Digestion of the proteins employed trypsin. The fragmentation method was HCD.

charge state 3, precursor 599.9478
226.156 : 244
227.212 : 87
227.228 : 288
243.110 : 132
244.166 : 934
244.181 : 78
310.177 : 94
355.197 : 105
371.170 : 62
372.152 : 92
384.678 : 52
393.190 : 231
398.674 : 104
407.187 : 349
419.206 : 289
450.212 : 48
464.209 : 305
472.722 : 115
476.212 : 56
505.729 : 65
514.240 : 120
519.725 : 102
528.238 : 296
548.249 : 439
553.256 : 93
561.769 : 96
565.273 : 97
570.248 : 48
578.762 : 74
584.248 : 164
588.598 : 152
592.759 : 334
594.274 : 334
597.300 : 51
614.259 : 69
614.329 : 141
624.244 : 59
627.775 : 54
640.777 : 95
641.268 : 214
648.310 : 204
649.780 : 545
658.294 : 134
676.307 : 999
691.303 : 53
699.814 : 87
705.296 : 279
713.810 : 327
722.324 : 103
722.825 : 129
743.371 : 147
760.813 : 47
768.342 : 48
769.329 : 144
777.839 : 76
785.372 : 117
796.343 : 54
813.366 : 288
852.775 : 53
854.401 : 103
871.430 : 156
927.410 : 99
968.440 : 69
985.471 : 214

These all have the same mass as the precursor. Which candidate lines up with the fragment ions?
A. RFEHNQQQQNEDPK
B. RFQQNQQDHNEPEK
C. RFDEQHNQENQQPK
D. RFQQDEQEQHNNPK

RFDEQHNQENQQPK, choice C. Matched b and y ions by option: 2 for A, 0 for B, 18 for C and 2 for D.

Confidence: 0.99
Labelled peaks:
y2-H2O 226.156
internal NQ 243.110
y2 244.166
y3-NH3 355.197
internal NQQ 371.170
internal NQE 372.152
b6-NH3++ 398.674
b6++ 407.187
b3 419.206
b7++ 464.209
b8-NH3++ 519.725
b8++ 528.238
b4 548.249
y9-NH3++ 553.256
y9++ 561.769
b9-NH3++ 584.248
b9++ 592.759
prec-NH3+++ 594.274
y5-NH3 597.300
y5 614.329
b10-H2O++ 640.777
b10-NH3++ 641.268
a5 648.310
b10++ 649.780
b5-H2O 658.294
b5 676.307
b11-NH3++ 705.296
b11++ 713.810
y6 743.371
b12-NH3++ 769.329
b12++ 777.839
a6 785.372
b6-NH3 796.343
b6 813.366
y7-NH3 854.401
y7 871.430
b7 927.410
y8-NH3 968.440
y8 985.471